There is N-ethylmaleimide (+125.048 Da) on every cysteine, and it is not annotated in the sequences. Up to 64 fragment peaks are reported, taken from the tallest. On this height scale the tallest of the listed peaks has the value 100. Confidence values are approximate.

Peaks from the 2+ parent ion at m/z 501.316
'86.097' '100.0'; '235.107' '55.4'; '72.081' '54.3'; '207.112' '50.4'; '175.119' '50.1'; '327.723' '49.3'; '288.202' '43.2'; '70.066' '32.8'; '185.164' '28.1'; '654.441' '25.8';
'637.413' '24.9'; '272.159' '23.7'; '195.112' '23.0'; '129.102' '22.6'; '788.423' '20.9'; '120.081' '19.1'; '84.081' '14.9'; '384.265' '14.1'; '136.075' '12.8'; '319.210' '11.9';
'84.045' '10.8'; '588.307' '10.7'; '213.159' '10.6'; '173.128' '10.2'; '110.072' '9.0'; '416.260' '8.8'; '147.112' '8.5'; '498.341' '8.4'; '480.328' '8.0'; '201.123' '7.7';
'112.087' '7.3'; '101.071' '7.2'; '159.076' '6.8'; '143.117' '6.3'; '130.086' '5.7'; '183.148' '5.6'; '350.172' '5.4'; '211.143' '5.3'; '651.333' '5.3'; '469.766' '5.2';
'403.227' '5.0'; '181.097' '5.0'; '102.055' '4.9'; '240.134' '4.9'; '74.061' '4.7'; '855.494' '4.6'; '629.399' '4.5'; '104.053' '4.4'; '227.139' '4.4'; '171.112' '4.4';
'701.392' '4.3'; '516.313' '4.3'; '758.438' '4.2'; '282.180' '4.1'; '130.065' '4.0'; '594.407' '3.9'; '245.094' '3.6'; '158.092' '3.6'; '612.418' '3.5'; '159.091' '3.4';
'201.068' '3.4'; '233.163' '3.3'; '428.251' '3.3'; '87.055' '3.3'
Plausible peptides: {"SFLPLLRR": "90%"}
Monoisotopic mass: 1000.6182 Da
Matched intensity: 50%
Bonds covered: 3 of 7
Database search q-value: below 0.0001
Organism: Rattus norvegicus
Precursor neutral mass: 1000.617 Da
Residues whose order the peaks leave open: S1-F2, P4-R7
Fragment matches:
mz,ion
86.097,Imm-L/I
235.107,b2+
207.112,a2+
175.119,y1+
327.723,y5++
70.066,Imm-P
654.441,y5+
637.413,y5-NH3+
120.081,Imm-F
384.265,y6++
319.210,y5-NH3++
480.328,PLLR internal
112.087,Imm-R-NH3
183.148,LP-CO internal
211.143,LP internal
158.092,y1-NH3+
Likely interfering peptide: M[+15.9949]PELIDIR (2+, m/z 501.77): b2+ 245.094, y2+ 288.202, y3+ 403.227, y4+ 516.313, y5+ 629.399, y6+ 758.438, y7+ 855.494

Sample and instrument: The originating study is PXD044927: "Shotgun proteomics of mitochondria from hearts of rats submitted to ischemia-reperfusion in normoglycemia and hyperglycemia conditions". Species sampled: Rattus norvegicus. Conditions of this sample: material: cardiac mitochondria; treatment: ex vivo ischemia-reperfusion; medium: hyperglycemic Krebs-Henseleit buffer. Digest: trypsin. Analysis was carried out on Q Exactive HF.